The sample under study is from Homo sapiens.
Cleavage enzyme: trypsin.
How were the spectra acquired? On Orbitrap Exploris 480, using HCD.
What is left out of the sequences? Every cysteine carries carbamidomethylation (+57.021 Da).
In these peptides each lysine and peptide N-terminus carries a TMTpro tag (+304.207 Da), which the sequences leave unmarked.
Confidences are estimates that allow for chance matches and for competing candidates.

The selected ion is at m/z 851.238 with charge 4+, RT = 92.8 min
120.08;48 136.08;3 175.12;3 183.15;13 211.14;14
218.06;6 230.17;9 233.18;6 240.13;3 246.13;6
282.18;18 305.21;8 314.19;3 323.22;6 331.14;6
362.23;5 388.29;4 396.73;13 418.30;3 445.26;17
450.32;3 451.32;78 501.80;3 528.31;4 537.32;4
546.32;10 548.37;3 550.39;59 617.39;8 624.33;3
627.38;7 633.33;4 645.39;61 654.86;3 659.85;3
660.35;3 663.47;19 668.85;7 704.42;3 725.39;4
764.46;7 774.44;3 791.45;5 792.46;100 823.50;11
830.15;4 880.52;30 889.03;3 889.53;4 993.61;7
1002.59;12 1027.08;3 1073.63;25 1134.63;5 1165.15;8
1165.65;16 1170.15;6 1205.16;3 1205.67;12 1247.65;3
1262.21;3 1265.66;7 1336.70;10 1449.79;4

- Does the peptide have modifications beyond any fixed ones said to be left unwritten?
  No modifications to list.

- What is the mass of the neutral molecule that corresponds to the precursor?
  A neutral mass of 3400.923 Da follows from (m/z − 1.00728) × 4.

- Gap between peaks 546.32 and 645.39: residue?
  The residue mass of valine (V) is 99.07, which matches the gap of 99.07.

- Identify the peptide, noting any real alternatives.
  {"GPSVFPLAPSSKSTSGGTAALGCLVK": "99%"}

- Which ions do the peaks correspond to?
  {"immonium F": 120.08, "int. PL-CO": 183.15, "int. PL": 211.14, "int. GC": 218.06, "int. PLA": 282.18, "cleaved tag": 305.21, "int. LGC": 331.14, "b1": 362.23, "y1": 451.32, "b3-H2O": 528.31, "b3": 546.32, "y2": 550.39, "a4": 617.39, "b4-H2O": 627.38, "b4": 645.39, "y3": 663.47, "int. PSSK": 704.42, "a5": 764.46, "b5-H2O": 774.44, "int. PSSKS": 791.45, "b5": 792.46, "y4": 823.50, "y5": 880.52, "b12++": 889.03, "b12++ iso1": 889.53, "y6": 993.61, "b7": 1002.59, "b8": 1073.63, "y18++": 1165.15, "y18++ iso1": 1165.65, "b20++": 1205.16}

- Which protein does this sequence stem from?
  Immunoglobulin gamma-1 heavy chain (P0DOX5), residues 124 to 149; it is shared, with other genes numbering 1.